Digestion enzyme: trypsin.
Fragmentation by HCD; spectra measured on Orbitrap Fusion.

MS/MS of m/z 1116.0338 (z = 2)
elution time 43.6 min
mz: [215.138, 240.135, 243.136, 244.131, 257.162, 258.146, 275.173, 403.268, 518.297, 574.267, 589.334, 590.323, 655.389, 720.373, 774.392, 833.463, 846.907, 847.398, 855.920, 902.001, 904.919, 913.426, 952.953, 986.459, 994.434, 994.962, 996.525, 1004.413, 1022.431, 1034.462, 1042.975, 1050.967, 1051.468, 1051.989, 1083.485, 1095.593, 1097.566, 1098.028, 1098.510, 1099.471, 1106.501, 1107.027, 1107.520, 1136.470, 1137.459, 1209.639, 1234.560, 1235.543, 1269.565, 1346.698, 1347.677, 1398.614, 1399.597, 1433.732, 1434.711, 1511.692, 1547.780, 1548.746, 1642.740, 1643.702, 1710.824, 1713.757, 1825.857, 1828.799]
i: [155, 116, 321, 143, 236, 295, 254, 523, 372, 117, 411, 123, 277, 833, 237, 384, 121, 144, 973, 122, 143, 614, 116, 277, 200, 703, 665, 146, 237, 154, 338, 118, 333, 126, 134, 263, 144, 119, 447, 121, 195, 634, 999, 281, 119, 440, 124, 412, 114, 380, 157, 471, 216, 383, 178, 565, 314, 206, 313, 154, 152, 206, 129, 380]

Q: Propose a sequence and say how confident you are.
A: LEYN(+0.98)YNSHNVYIMADKQK, probability 0.98

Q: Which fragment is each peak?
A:
- precursor-NH3++, 1107.52
- y14++, 855.92
- y6, 720.37
- y16++, 994.96
- y8, 996.53
- precursor-H2O++, 1107.03
- y15++, 913.43
- b12, 1511.69
- y3, 403.27
- b11, 1398.61
- y10, 1209.64
- b10, 1235.54
- y5, 589.33
- y7, 833.46
- y12, 1433.73
- y11, 1346.70
- b15, 1828.80
- y4, 518.30
- b17++, 1042.98
- b2, 243.14
- y13, 1547.78
- b13, 1642.74
- y2-NH3, 258.15
- b9, 1136.47
- y16-NH3++, 986.46
- y9, 1095.59
- y2, 275.17
- b8, 1022.43
- y13++, 774.39
- y2-H2O, 257.16
- b14, 1713.76
- a8, 994.43
- a2, 215.14
- b17-NH3++, 1034.46
- y14, 1710.82
- b8-H2O, 1004.41
- y14-NH3++, 847.40
- int(DK), 244.13
- y15-NH3++, 904.92
- y15, 1825.86
- y14-H2O++, 846.91
- y17-NH3++, 1050.97

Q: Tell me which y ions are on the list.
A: y2, y3, y4, y5, y6, y7, y8, y9, y10, y11, y12, y13, y14, y15 and y16.

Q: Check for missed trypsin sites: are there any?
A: No cut occurred after K16, so the count is 1.

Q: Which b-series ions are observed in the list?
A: b2, b8, b9, b10, b11, b12, b13, b14, b15 and b17.